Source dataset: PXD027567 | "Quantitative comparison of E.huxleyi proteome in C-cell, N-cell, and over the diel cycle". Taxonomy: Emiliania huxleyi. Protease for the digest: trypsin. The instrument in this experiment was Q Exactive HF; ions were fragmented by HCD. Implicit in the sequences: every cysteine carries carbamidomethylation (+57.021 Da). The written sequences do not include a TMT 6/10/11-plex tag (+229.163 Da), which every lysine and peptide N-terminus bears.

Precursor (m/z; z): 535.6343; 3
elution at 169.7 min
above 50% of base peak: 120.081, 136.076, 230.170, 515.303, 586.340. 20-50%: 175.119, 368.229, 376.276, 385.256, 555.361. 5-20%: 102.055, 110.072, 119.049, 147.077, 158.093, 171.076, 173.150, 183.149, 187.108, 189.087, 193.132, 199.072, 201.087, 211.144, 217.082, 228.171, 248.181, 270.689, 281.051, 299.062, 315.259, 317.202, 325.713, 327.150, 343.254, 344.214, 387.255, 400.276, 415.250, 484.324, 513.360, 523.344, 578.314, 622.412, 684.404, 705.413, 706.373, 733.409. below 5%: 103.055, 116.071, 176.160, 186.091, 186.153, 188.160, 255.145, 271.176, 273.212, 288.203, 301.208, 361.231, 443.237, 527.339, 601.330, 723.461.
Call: LGDAFTSEAVPLR (0.99)
Formula: C69[13C]4H118N17[15N]O22
Mass error: +2.4 ppm
Explained intensity: 61%
Bond coverage: 11 of 12
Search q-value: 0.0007
Organism: Emiliania huxleyi
Precursor neutral mass: 1603.881 Da
Order not shown by the fragments: T6-S7
Ions assigned:
- 102.06: imm E
- 120.08: imm F
- 158.09: y1-NH3
- 171.08: internal-TS-H2O
- 175.12: y1
- 183.15: internal-PL-CO
- 189.09: internal-TS
- 193.13: y3²⁺
- 199.07: internal-SE-H2O
- 201.09: internal-EA
- 211.14: internal-PL
- 217.08: internal-SE
- 230.17: tag ion
- 271.18: y2-NH3
- 288.20: y2
- 315.26: a1
- 343.25: b1
- 368.23: y3-NH3
- 385.26: y3
- 400.28: b2
- 484.32: y4
- 515.30: b3
- 555.36: y5
- 586.34: b4
- 684.40: y6
- 705.41: a5
- 733.41: b5